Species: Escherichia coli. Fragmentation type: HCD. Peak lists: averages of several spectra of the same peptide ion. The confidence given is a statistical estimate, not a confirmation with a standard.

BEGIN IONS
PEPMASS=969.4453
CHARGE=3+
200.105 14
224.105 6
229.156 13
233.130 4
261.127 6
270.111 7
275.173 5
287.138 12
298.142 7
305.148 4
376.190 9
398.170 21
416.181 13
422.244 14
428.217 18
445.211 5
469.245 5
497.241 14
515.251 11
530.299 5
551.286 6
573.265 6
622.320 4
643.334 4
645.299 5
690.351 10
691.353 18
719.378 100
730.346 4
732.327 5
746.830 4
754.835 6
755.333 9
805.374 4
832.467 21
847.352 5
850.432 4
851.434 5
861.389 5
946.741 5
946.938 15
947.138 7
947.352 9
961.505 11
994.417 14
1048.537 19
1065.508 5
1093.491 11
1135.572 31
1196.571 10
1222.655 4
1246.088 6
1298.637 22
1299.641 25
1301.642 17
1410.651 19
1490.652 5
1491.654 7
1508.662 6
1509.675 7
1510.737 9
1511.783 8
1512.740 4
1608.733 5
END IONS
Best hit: ESAQVFDTKGN(+0.98)ESDVYSSEIPAEFQK (confident, 99%)
Intensity explained: 62%
Bonds covered: 15 of 25
Source protein: Valine--tRNA ligase (valS, P07118)
Protein positions: 309-334
Protein's organism: Escherichia coli
Marked peaks: 200.105 -> internal-AQ; 270.111 -> b3-H2O; 275.173 -> y2; 287.138 -> internal-SAQ; 298.142 -> internal-PAE; 398.170 -> b4-H2O; 416.181 -> b4; 422.244 -> y3; 445.211 -> internal-PAEF; 497.241 -> b5-H2O; 515.251 -> b5; 551.286 -> y4; 573.265 -> internal-PAEFQ; 622.320 -> y5; 645.299 -> b6-NH3; 690.351 -> y12-H2O(2+); 719.378 -> y6; 755.333 -> b14(2+); 832.467 -> y7; 961.505 -> y8; 1048.537 -> y9; 1065.508 -> y19(2+); 1135.572 -> y10; 1196.571 -> y21(2+); 1246.088 -> y22(2+); 1298.637 -> y11; 1299.641 -> y11 M+1; 1491.654 -> b14-H2O; 1512.740 -> y13; 1608.733 -> b15